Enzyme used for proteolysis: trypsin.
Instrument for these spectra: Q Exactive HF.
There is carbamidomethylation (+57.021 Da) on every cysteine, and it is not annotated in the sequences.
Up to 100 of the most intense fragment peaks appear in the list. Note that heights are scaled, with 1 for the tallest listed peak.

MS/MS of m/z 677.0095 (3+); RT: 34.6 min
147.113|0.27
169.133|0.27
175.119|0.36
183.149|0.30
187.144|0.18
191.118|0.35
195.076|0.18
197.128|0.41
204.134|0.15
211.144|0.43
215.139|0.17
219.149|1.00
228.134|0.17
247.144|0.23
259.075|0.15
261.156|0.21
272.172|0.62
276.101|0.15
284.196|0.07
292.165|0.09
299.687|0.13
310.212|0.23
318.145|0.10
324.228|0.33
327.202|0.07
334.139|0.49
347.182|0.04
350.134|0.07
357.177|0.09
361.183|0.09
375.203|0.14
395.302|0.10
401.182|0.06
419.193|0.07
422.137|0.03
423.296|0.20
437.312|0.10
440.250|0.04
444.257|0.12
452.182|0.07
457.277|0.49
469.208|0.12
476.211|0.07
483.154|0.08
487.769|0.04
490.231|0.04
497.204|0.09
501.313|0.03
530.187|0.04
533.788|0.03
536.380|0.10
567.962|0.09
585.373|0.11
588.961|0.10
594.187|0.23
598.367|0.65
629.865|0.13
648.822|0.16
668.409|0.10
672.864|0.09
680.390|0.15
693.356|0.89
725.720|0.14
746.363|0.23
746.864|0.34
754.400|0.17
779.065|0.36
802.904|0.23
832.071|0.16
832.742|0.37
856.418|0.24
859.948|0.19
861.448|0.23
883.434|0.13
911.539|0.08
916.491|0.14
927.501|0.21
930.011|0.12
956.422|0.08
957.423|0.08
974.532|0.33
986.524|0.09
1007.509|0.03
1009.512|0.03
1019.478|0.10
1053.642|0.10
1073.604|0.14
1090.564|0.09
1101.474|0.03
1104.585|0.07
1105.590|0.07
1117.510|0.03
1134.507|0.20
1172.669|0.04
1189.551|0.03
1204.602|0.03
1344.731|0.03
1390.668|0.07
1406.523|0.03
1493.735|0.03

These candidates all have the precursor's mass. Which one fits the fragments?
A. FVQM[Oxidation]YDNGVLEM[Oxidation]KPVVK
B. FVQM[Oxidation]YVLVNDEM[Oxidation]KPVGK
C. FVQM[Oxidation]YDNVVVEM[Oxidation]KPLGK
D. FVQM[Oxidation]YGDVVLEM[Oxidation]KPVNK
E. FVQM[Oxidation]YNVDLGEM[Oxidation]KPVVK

Selected: D, FVQM[Oxidation]YGDVVLEM[Oxidation]KPVNK. Matched b and y ions: 6 for A, 7 for B, 7 for C, 15 for D and 6 for E.

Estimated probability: 99%
Peak identities: y1+ (147.113) | y2+ (261.156) | y4+ (457.277) | y5+ (585.373) | y7+ (861.448) | y8+ (974.532) | y8++ (487.769) | y9+ (1073.604) | y10+ (1172.669) | y12+ (1344.731) | y12++ (672.864) | y13++ (754.400) | b2+ (247.144) | b3+ (375.203) | b8+ (956.422) | y4-NH3+ (440.250) | y6-CH4SO+ (668.409) | y15-NH3++ (883.434) | a2+ (219.149) | internal-M[Oxidation]YGD (483.154) | b8+ M+1 (957.423)